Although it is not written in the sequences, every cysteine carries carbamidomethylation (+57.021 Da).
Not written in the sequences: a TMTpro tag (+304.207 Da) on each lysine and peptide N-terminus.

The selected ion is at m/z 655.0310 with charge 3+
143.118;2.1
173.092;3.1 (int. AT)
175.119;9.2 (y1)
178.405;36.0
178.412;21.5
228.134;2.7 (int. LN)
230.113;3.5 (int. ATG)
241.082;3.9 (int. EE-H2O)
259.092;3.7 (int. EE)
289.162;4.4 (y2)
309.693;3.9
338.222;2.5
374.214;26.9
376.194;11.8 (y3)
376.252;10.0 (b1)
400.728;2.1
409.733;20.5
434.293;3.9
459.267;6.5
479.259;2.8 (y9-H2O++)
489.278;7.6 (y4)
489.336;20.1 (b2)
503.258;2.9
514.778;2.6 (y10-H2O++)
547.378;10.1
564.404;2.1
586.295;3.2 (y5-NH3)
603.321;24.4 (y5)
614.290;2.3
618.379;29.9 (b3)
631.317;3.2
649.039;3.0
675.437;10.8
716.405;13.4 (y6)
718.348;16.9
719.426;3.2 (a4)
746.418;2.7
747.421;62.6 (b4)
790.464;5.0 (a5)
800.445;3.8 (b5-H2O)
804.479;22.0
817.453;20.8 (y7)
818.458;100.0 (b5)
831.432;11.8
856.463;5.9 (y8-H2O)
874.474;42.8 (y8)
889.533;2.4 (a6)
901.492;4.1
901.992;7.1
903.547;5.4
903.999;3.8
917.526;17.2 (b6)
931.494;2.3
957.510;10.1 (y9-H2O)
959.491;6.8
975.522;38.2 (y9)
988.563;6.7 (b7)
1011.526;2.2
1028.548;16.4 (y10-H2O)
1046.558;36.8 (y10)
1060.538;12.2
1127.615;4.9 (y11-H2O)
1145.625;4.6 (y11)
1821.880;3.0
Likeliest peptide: ALEEAVATGTLNLSNR, 0.99
Intensity explained: 67% | Bonds covered: 15 of 15 | From protein: Leucine-rich repeat and calponin homology domain-containing protein 4 (LRCH4, O75427) | Position in protein: 37-52 | Taxon: Homo sapiens

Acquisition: Source organism: Homo sapiens. The digestion used trypsin. Spectra from Orbitrap Fusion Lumos, fragmentation method HCD.